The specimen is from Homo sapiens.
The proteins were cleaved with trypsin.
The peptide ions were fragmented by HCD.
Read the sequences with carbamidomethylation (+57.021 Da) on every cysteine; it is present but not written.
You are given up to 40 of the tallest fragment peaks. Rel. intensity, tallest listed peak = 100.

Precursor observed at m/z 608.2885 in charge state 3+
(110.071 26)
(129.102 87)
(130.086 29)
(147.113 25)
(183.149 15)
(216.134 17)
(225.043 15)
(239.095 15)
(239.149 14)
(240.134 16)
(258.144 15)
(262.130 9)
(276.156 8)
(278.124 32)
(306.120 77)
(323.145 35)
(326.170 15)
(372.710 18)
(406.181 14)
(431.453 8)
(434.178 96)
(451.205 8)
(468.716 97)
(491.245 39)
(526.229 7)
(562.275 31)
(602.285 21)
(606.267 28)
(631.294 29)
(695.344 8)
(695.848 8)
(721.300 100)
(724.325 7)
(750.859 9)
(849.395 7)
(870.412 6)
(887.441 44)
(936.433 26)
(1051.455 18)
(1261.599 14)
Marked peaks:
Imm-H: 110.071
y1-H2O: 129.102
y1-NH3: 130.086
y1: 147.113
int(SK): 216.134
y2-H2O: 258.144
y2: 276.156
a3: 278.124
b3: 306.120
int(GHQ): 323.145
int(PLD): 326.170
a4: 406.181
b4: 434.178
y8++: 468.716
y4: 491.245
y9++: 526.229
b5: 562.275
p-H2O+++: 602.285
y5: 606.267
y11++: 631.294
y12++: 695.344
y12++ iso1: 695.848
y6: 721.300
y13-NH3++: 750.859
y7: 849.395
b8-NH3: 870.412
b8: 887.441
y8: 936.433
y9: 1051.455
y11: 1261.599
Possible sequences:
* [-17.0265]-QGHQKPLDSKDDNTEK (99%)
Formula: C75H119N23O30
Theoretical neutral mass: 1821.8493 Da
Precursor mass error: -3.1 ppm
Cleavages seen: 11 of 15
Species: Homo sapiens
Order not shown by the fragments: Q1-H3, P6-L7, N13-T14